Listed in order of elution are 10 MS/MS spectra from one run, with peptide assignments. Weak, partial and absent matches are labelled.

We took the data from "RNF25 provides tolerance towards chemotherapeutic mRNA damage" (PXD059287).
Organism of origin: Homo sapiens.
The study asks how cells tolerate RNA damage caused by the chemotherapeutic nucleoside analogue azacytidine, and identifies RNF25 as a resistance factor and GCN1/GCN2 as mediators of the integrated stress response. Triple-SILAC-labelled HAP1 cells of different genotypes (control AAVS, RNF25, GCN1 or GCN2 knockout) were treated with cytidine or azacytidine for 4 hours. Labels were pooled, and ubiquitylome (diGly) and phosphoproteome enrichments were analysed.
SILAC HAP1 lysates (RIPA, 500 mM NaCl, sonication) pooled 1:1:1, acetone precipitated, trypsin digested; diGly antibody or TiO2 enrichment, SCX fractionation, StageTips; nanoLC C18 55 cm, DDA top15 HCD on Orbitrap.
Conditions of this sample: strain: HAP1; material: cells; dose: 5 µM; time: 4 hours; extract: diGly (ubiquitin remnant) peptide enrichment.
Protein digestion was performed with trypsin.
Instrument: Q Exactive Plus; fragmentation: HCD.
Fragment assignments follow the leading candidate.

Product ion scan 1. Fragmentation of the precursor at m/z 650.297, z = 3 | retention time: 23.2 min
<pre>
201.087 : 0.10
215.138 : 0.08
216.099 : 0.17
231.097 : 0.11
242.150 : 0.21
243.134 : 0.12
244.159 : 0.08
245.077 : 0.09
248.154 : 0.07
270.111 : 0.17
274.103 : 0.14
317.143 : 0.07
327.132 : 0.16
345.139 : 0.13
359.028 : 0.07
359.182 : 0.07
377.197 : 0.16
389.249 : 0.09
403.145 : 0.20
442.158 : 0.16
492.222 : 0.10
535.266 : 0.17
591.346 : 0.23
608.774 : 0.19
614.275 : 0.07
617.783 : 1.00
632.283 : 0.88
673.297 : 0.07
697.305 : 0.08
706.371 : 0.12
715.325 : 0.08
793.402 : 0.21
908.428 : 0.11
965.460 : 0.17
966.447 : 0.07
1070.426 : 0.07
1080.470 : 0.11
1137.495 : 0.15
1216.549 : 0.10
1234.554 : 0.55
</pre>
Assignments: 389.249: y2 +K[GG]K, 591.346: y4 +TT, 706.371: y5 +D, 793.402: y6 +S, 908.428: y7 +D, 965.460: y8 +G, 1080.470: y9 +D, 1137.495: y10 +G, 1234.554: y11 +P, 617.783: y11++, 242.150: b3 +AGL, 715.325: b8, 1216.549: y11-H2O, 608.774: y11-H2O++, 673.297: y12-H2O++, 697.305: b8-H2O, 201.087: internal AE, 215.138: internal LE-CO, 216.099: internal SGA, 243.134: internal LE, 274.103: internal ESG, 327.132: internal PGDG, 345.139: internal ESGA, 442.158: internal PGDGD
First choice: AGLESGAEPGDGDSDTTK[GG]K [secure]
Cleavages seen: 10 of 18; Observed mass: 1947.869 Da

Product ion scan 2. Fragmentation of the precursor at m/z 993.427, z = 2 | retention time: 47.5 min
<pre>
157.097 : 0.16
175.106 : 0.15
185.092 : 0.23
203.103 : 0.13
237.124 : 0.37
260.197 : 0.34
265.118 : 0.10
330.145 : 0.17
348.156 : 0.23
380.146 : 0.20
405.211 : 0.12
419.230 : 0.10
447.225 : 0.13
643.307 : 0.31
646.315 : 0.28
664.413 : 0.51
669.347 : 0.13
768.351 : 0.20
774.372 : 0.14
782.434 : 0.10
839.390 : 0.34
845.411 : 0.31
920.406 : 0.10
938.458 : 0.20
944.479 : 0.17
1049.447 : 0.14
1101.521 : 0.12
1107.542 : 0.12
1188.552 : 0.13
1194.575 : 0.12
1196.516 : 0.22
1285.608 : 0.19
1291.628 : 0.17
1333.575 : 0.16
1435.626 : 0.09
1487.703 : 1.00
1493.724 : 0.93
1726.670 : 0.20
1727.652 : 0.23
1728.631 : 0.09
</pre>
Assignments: 260.197: y2 +IK, 920.406: y7, 1049.447: y8 +E, 1196.516: y9 +F, 1333.575: y10 +H, 265.118: b2 +TY, 380.146: b3 +D, 1726.670: b14, 237.124: a2
First choice: TYDATTHFETTC[+125.0477]DDIK [probable]
Observed mass: 1984.839 Da

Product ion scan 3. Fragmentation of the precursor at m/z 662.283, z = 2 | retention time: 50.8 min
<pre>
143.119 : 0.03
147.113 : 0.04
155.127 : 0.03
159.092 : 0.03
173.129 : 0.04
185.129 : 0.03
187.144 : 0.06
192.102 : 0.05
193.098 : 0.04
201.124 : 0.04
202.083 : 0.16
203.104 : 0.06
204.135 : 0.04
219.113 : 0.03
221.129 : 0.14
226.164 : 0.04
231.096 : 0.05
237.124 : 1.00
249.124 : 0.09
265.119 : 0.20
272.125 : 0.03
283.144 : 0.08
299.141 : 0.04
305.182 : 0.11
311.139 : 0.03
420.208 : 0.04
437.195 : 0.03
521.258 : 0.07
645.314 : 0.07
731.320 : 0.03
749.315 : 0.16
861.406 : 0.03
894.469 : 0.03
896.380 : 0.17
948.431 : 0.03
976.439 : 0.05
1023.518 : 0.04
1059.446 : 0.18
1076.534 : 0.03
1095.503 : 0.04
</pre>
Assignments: 147.113: y1 +K, 204.135: y2 +G, 305.182: y3 +T, 420.208: y4 +D, 521.258: y5 +T, 749.315: y6 +C[+125.0477], 896.380: y7 +F, 1059.446: y8 +Y, 265.119: b2 +TY, 237.124: a2, 283.144: internal YF-CO, 311.139: internal YF
First choice: TYYFC[+125.0477]TDTGK [probable]
Observed mass: 1322.551 Da

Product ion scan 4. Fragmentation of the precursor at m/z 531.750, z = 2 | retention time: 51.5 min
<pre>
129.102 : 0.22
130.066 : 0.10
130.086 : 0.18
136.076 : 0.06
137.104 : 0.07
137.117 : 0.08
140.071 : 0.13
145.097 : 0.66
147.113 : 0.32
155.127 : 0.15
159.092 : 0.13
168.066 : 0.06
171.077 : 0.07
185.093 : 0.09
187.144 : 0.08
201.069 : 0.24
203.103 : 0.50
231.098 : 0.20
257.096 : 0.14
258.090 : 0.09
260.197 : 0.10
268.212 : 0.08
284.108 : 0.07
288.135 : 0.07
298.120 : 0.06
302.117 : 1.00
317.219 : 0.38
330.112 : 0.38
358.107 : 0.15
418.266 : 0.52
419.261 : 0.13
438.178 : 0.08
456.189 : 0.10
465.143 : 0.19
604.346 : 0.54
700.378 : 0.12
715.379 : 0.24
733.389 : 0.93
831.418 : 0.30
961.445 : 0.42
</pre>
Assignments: 147.113: y1 +K, 260.197: y2 +L, 317.219: y3 +G, 418.266: y4 +T, 604.346: y5 +W, 733.389: y6 +E, 961.445: y7 +C[+125.0477], 330.112: b2 +TC[+125.0477], 129.102: y1-H2O, 130.086: y1-NH3, 715.379: y6-H2O, 302.117: a2, 288.135: internal WT, 358.107: internal C[+125.0477]E, 159.092: Imm-W
First choice: TC[+125.0477]EWTGLK [probable]
Observed mass: 1061.485 Da

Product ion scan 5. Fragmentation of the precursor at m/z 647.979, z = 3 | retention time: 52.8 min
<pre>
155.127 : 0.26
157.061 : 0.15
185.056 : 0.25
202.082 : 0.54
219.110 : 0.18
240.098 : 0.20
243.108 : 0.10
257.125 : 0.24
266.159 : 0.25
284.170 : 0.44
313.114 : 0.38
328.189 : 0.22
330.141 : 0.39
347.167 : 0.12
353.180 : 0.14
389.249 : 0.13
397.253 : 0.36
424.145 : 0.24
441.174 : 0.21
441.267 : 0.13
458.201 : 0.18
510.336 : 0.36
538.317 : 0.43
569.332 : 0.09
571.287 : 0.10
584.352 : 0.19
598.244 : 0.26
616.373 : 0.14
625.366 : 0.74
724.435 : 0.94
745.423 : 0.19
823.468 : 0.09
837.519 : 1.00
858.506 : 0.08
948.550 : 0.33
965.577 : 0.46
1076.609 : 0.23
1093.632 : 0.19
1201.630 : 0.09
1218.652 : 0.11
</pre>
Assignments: 389.249: y2 +KK[GG], 616.373: y4 +NL, 745.423: y5 +E, 858.506: y6 +I, 598.244: b5
First choice: DPQQEPMEEIENLKK[GG] [uncertain]; else DPQQEPMEEIENLK[GG]K [outside chance]
Observed mass: 1940.915 Da

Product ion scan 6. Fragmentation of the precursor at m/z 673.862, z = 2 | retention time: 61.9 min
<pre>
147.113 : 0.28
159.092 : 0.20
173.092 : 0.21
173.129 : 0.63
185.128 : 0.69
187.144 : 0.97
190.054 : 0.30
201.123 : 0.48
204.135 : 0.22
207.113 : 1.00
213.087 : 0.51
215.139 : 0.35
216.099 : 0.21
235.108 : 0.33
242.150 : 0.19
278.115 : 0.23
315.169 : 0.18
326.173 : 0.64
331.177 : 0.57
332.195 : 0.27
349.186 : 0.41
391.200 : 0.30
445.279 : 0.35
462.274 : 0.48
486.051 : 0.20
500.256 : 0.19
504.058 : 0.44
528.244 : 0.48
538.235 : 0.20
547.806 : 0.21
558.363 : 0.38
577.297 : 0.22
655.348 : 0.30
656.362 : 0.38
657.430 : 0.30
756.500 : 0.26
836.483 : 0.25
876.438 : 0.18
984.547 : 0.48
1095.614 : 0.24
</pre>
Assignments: 147.113: y1 +K, 204.135: y2 +G, 332.195: y3 +Q, 445.279: y4 +L, 558.363: y5 +L, 657.430: y6 +V, 756.500: y7 +V, 235.108: b2 +AY, 315.169: y3-NH3, 207.113: a2
First choice: AYQC[+125.0477]VVLLQGK [probable]
Observed mass: 1345.709 Da

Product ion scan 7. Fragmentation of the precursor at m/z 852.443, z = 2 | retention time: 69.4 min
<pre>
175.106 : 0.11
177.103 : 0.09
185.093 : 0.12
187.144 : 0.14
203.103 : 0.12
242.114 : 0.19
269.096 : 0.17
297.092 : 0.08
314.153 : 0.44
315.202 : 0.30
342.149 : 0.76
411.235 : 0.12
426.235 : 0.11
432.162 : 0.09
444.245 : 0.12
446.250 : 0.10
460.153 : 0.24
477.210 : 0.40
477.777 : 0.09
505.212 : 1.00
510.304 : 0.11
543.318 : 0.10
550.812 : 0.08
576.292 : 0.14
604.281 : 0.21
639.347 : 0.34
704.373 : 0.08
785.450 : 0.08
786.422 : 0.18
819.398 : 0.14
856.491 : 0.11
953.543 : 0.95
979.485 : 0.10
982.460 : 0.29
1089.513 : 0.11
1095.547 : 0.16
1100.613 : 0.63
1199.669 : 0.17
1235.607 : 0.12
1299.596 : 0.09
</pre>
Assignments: 315.202: y3 +PAK, 444.245: y4 +E, 543.318: y5 +V, 785.450: y6 +K[+114.0429], 856.491: y7 +A, 953.543: y8 +P, 1100.613: y9 +F, 550.812: y9++, 1199.669: y10 +V, 342.149: b2 +C[+125.0477]L, 505.212: b3 +Y, 604.281: b4 +V, 426.235: y4-H2O, 314.153: a2, 411.235: internal PAK[+114.0429], 510.304: internal PAK[+114.0429]V, 639.347: internal PAK[+114.0429]VE
First choice: C[+125.0477]LYVFPAK[+114.0429]VEPAK [probable]
Observed mass: 1702.871 Da

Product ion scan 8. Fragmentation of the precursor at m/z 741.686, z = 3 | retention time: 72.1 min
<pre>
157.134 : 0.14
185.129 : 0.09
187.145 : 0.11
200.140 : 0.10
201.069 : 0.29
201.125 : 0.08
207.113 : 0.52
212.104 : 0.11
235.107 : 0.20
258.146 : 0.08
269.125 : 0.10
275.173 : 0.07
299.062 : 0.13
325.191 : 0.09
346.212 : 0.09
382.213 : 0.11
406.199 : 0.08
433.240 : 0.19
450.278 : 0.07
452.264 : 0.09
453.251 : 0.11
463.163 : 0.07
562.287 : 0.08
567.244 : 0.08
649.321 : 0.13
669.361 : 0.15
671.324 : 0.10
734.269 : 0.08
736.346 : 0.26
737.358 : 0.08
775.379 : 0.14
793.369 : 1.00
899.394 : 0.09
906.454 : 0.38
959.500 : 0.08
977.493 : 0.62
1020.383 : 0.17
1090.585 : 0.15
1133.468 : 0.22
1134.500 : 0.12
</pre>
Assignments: 275.173: y2 +QK, 346.212: y3 +A, 433.240: y4 +S, 562.287: y5 +E, 649.321: y6 +S, 736.346: y7 +S, 793.369: y8 +G, 906.454: y9 +I, 977.493: y10 +A, 1090.585: y11 +I, 235.107: b2 +SF, 463.163: b3 +C[+125.0477], 1020.383: b9, 1133.468: b10 +L, 258.146: y2-NH3, 734.269: b6-H2O, 207.113: a2, 157.134: internal IA-CO, 185.129: internal IA, 212.104: internal PN, 269.125: internal GPN
First choice: SFC[+125.0477]SMAGPNLIAIGSSESAQK [probable]
Observed mass: 2222.036 Da

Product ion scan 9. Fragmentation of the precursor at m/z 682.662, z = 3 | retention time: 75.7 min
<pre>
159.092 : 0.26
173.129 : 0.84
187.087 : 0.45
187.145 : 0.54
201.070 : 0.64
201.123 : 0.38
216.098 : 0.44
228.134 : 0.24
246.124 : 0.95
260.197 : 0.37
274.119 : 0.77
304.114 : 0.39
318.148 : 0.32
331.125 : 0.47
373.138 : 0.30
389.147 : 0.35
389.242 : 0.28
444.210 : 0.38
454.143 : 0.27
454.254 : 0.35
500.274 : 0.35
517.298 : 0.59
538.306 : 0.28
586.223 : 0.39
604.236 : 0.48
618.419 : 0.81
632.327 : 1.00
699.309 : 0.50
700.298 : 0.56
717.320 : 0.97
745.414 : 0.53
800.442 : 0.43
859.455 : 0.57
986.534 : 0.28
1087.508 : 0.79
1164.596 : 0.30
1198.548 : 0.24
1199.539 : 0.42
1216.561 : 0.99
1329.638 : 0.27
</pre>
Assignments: 260.197: y2 +LK, 389.242: y3 +E, 517.298: y4 +Q, 632.327: y5 +D, 745.414: y6 +L, 859.455: y7 +N, 1087.508: y8 +C[+125.0477], 1216.561: y9 +E, 1329.638: y10 +I, 274.119: b2 +SW, 389.147: b3 +D, 604.236: b5 +TN, 717.320: b6 +L, 500.274: y4-NH3, 1198.548: y9-H2O, 1199.539: y9-NH3, 586.223: b5-H2O, 699.309: b6-H2O, 700.298: b6-NH3, 246.124: a2, 216.098: internal TN, 228.134: internal NL, 331.125: internal DTN, 373.138: internal DQE, 444.210: internal DTNL, 159.092: Imm-W
First choice: SWDTNLIEC[+125.0477]NLDQELK [probable]
Observed mass: 2044.964 Da

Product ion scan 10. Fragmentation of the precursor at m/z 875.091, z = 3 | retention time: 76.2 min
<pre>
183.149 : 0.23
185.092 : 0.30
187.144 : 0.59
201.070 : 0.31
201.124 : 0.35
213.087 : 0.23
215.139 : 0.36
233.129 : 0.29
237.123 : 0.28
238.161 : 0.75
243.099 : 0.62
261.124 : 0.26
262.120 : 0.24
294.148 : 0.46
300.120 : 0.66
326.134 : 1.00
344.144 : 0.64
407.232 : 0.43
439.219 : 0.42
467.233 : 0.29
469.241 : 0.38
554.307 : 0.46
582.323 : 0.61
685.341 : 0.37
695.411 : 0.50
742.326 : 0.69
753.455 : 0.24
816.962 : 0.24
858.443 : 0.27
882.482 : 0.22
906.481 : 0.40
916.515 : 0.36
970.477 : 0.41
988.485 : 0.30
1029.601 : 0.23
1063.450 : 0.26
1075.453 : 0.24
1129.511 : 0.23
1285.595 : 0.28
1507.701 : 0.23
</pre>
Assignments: 294.148: y2 +M[+15.9949]K, 407.232: y3 +L, 685.341: y5 +MF, 970.477: y8 +GDL, 906.481: y8-CH4SO
First choice: GLEPEK[+114.0429]IIGATDSC[+125.0477]GDLMFLM[+15.9949]K [uncertain]
Observed mass: 2622.251 Da